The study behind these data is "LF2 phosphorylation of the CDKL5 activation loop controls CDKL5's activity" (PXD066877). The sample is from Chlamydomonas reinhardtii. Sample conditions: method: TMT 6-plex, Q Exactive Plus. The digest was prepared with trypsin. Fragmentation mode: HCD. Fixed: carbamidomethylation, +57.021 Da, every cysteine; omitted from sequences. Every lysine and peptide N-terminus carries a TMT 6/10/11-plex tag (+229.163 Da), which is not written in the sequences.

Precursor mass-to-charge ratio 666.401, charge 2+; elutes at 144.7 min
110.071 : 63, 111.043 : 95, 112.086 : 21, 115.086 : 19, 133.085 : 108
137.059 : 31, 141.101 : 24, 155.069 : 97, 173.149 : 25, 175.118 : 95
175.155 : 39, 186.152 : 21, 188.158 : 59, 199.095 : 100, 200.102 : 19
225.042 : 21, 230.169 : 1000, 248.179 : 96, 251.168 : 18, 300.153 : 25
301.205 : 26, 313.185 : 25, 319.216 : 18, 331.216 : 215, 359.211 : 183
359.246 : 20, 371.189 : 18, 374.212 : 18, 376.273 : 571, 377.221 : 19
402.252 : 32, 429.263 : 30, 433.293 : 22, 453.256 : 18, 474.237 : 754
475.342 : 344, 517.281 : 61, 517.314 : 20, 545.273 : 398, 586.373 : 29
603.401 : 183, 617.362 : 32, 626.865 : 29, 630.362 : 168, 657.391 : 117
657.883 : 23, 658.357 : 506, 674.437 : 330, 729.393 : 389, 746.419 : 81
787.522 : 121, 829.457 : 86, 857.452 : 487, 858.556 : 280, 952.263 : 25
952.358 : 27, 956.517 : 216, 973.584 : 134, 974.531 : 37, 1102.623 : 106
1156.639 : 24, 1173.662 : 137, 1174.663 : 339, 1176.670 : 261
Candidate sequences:
1) EDALAQVK (prob. 99%)
Modified residues: only the fixed ones
Formula: C53[13C]8H104N12[15N]2O18
Theoretical neutral mass: 1330.7862 Da
Share of listed intensity explained: 75%
Order not shown by the fragments: none
Marked peaks: 200.102 [int AQ], 230.169 [whole tag], 300.153 [int DAL], 313.185 [int LAQ], 331.216 [a1], 359.211 [b1], 359.246 [y1-NH3], 371.189 [int DALA], 376.273 [y1], 474.237 [b2], 475.342 [y2], 517.281 [a3], 545.273 [b3], 586.373 [y3-NH3], 603.401 [y3], 630.362 [a4], 657.391 [parent-H2O++], 657.883 [parent-NH3++], 658.357 [b4], 674.437 [y4], 729.393 [b5], 787.522 [y5], 829.457 [a6], 857.452 [b6], 858.556 [y6], 956.517 [b7], 973.584 [y7]